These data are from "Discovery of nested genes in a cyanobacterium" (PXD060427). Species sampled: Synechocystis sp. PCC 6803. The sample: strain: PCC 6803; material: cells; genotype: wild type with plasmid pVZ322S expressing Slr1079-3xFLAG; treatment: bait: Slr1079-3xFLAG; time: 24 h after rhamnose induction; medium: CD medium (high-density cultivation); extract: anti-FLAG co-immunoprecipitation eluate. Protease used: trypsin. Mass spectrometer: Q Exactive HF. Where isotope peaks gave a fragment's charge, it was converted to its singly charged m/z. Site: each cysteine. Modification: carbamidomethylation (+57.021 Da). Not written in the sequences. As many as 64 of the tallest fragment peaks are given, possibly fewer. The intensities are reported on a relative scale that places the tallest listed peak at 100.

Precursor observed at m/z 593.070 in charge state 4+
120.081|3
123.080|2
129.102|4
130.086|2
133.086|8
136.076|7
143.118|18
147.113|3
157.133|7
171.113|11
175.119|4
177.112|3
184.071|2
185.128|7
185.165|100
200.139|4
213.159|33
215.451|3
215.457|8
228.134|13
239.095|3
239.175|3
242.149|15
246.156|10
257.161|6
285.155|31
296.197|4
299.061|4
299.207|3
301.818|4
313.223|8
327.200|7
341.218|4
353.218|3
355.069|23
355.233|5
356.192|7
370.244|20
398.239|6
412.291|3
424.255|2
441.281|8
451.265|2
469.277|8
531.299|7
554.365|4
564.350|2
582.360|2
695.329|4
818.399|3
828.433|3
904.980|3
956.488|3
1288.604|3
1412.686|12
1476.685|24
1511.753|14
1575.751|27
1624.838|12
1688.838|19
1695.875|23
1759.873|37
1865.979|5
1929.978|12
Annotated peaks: {"y1": 175.119, "y2": 246.156, "y4": 531.299, "y11": 1288.604, "y12^2": 695.329, "y13": 1476.685, "y14": 1575.751, "y15": 1688.838, "y16": 1759.873, "y18": 1929.978, "b2": 213.159, "b4": 327.200, "y13-CH4SO": 1412.686, "y14-CH4SO": 1511.753, "y15-CH4SO": 1624.838, "y16-CH4SO": 1695.875, "y18-CH4SO": 1865.979, "y18-H2O^2": 956.488, "a2": 185.165, "a4": 299.207, "int LG-CO": 143.118, "int IA-CO": 157.133, "int LG": 171.113, "int IA": 185.128, "int LGG": 228.134, "int GIA": 242.149, "int GGIG": 285.155, "int LGGI": 341.218, "int IGIA": 355.233}
Candidates, best first: {"VLGGIGIAIVSTSHGIM(ox)TDREAR": "99%"}
Molecular formula: C100H173N31O33S | Theoretical neutral mass: 2368.2533 Da | Intensity explained: 72% | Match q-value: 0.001 | From protein: Small ribosomal subunit protein uS8 (rpsH, P73307) | Protein positions: 98-120 | Protein's organism: Synechocystis sp. | Precursor neutral mass: 2368.251 Da | Order not shown by the fragments: V1-L2, G6-I7, S13-D19, R20-E21